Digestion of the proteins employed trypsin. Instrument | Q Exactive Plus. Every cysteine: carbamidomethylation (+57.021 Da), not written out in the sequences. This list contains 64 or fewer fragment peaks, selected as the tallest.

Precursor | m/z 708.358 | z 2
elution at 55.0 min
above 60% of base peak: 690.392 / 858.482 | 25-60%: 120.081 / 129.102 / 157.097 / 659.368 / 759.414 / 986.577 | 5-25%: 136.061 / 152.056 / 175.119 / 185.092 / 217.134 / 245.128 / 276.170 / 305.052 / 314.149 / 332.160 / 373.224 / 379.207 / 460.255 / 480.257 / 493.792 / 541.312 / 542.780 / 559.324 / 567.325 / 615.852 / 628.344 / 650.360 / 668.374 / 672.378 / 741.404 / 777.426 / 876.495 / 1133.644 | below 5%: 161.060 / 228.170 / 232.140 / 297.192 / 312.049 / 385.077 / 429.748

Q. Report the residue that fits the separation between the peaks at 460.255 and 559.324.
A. The spacing comes out at 99.069. That corresponds to valine (V), residue mass 99.068.

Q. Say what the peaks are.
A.
y1 +R 175.119
y2 +G 232.140
y3 +F 379.207
y4 +T 480.257
y6 +PL 690.392
y9^2 +KVS(ph) 542.780
b2 +SP 185.092
b3 +F 332.160
b4 +K 460.255
b5 +V 559.324
y6-H2O 672.378
y7-H3PO4 759.414
y8-H3PO4 858.482
y8-H3PO4^2 429.748
y9-H3PO4 986.577
y9-H3PO4^2 493.792
y10-H3PO4 1133.644
y10-H3PO4^2 567.325
y11-H3PO4^2 615.852
b3-H2O 314.149
b5-H2O 541.312
b6-H3PO4 628.344
a2 157.097
prec-H3PO4^2 659.368
internal PF-CO 217.134
internal KV 228.170
internal PF 245.128
internal FK 276.170
internal PFK 373.224
Imm-F 120.081

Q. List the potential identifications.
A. SPFKVS(ph)PLTFGR (very strong)

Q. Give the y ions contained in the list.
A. y1, y2, y3, y4, y6 and y9.